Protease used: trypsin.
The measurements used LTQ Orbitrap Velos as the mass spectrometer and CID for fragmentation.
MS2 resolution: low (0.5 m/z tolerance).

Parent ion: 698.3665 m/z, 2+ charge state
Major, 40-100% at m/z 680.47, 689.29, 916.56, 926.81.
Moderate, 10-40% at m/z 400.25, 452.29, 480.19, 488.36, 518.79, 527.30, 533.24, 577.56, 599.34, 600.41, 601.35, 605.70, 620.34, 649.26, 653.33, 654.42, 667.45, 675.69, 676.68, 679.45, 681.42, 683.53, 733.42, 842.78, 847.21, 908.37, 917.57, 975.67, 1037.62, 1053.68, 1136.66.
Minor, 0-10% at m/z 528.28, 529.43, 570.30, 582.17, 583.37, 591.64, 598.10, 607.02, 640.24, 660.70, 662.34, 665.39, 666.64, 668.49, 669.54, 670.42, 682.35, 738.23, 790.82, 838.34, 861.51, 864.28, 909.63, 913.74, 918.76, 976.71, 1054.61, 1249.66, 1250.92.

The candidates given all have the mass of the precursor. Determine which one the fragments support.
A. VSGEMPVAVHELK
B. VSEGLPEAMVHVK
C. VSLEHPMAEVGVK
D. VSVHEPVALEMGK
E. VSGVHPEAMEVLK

E, i.e. VSGVHPEAMEVLK. Number of matched b and y ions: 5 for A, 4 for B, 4 for C, 4 for D and 13 for E.

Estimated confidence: confident
Assigned peaks:
- 488.36: y4
- 916.56: y8
- 1053.68: y9 +H
- 527.30: y9^2
- 480.19: b5
- 908.37: b9
- 1037.62: b10 +E
- 1136.66: b11 +V
- 1249.66: b12 +L
- 452.29: a5
- 689.29: parent-H2O^2
- 917.57: y8 isotope
- 1054.61: y9 isotope